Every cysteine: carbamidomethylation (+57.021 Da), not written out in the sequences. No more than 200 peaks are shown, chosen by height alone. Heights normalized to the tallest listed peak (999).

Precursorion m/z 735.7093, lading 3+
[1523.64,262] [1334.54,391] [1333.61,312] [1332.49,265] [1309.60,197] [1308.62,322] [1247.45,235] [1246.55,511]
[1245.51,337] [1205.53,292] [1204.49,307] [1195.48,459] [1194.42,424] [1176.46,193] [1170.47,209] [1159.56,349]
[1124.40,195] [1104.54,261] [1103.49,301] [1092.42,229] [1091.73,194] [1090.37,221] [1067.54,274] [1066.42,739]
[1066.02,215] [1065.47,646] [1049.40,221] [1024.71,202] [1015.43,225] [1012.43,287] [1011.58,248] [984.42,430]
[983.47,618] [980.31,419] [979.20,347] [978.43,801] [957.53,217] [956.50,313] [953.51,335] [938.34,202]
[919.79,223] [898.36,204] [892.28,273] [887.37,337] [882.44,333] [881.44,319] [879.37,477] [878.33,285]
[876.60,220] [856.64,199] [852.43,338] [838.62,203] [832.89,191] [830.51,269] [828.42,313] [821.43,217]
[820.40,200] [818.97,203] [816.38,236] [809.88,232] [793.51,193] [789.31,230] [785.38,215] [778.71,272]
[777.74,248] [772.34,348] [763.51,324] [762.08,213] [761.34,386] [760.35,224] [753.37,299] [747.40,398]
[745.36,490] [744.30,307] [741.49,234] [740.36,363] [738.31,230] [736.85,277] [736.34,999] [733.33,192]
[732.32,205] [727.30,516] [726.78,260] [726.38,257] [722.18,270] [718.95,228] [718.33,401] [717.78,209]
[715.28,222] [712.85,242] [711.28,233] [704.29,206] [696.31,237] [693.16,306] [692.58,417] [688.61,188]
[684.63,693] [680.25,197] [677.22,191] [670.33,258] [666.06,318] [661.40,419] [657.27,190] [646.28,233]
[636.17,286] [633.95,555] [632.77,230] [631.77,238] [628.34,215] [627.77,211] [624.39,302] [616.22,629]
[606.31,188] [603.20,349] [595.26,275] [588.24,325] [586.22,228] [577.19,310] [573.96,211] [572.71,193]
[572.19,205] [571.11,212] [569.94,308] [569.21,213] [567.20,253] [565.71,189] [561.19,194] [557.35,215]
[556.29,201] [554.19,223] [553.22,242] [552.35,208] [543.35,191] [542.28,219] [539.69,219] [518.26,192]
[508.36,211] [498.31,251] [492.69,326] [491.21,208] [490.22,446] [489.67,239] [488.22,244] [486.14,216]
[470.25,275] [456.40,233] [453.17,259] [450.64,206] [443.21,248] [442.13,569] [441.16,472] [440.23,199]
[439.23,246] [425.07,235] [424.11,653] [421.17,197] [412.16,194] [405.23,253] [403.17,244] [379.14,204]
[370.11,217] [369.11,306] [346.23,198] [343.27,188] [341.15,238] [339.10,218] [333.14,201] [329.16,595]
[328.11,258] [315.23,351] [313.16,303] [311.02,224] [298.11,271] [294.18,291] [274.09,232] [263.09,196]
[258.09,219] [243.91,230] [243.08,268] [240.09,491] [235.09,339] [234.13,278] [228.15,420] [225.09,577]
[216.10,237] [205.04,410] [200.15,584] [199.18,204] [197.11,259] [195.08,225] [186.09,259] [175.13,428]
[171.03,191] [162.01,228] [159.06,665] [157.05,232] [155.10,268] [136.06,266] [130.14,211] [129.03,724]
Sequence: EKAQIISQLESPHQMFYR
Assignment confidence: very high
Not ruled out: none
Mods: none
Theoretical neutral mass: 2204.1048 Da
Intensity explained: 10%
Backbone bonds with an ion: 11 of 17
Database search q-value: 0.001
Taxon: Trichodesmium erythraeum
Neutral mass: 2204.106 Da
Annotation:
Y immonium 136.06
y(1)-H2O 157.05
y(1) 175.13
b(2) 258.09
b(3) 329.16
y(7) 2+ 489.67
a(5) 542.28
y(4) 616.22
y(11) 2+ 718.33
y(5) 744.30
y(12) 2+ 762.08
y(6) 881.44
y(7) 978.43
b(9) 1011.58
y(8) 1065.47

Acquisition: The analysed material came from Trichodesmium erythraeum IMS101. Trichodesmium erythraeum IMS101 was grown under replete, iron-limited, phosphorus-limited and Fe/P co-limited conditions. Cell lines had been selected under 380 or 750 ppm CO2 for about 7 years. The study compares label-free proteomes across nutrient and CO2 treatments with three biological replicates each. Sample details: strain: IMS101. Digest: trypsin. Tandem mass spectra were obtained on Orbitrap Fusion. Expect fragment mass errors of up to 0.5 m/z.